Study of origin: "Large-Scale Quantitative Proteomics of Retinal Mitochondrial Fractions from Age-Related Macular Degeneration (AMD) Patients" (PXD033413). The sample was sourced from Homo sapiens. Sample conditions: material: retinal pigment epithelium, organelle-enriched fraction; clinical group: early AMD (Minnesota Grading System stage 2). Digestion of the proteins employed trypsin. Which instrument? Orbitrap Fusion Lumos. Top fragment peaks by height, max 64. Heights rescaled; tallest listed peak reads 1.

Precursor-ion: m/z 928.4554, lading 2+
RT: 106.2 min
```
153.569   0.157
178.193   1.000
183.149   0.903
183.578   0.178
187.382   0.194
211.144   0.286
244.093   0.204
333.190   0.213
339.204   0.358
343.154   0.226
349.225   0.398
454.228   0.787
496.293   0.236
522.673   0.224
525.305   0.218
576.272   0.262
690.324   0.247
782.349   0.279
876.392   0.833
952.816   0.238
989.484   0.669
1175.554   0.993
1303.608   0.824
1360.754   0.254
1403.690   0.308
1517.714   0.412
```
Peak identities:
y3 +ASR	333.190
y5 +QD	576.272
y6 +N	690.324
y7 +W	876.392
y8 +L	989.484
y9 +W	1175.554
y10 +Q	1303.608
y12 +DV	1517.714
b2 +PI	211.144
b3 +Q	339.204
b4 +D	454.228
a2	183.149
internal-QD	244.093
Plausible peptides:
- PIQDVQWLWNQDASR (confidence 99%)
Error: -2.7 ppm | Bonds covered: 10 of 14 | From protein: WD repeat-containing protein 11 (WDR11, Q9BZH6) | Species: Homo sapiens | Order not fixed by the main ion series: P1-I2, Q11-D12, A13-R15